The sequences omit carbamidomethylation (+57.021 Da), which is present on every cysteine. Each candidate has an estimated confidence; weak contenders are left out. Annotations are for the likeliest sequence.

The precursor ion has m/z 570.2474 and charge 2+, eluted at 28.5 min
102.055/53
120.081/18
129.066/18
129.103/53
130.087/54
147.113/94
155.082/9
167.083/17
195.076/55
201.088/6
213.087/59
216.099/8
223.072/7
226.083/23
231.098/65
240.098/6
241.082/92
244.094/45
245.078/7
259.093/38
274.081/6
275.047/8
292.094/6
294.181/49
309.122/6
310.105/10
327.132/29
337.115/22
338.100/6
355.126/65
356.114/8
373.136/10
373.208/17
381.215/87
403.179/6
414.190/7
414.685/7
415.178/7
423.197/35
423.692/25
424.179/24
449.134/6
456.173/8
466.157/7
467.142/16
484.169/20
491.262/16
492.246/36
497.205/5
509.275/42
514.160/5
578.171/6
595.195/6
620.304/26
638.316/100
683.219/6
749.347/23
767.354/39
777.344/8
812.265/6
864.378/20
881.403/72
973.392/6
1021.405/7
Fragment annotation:
a1	102.055
immonium F	120.081
y1-H2O	129.103
y1-NH3	130.087
y1	147.113
internal QS	216.099
internal EN-H2O	226.083
a2	231.098
b2-H2O	241.082
internal EN	244.094
b2	259.093
y2	294.181
b3-H2O	355.126
b3	373.136
y3	381.215
b4-H2O	484.169
y4-H2O	491.262
y4-NH3	492.246
y4	509.275
y5-H2O	620.304
y5	638.316
y6-H2O	749.347
y6	767.354
y7-NH3	864.378
y7	881.403
Peptide: EENEEQSFK (confidence 99%)
Chemical formula: C47H70N12O21 | Calculated mass: 1138.4778 Da | Cleavages seen: 7 of 8 | Organism: Homo sapiens | Residues the ladder does not order: none

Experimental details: In terms of species, the sample is from Homo sapiens. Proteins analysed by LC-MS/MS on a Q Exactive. Conditions of this sample: method: Q Exactive, LC-MS/MS. Protease: trypsin. MS2 fragmentation method: HCD.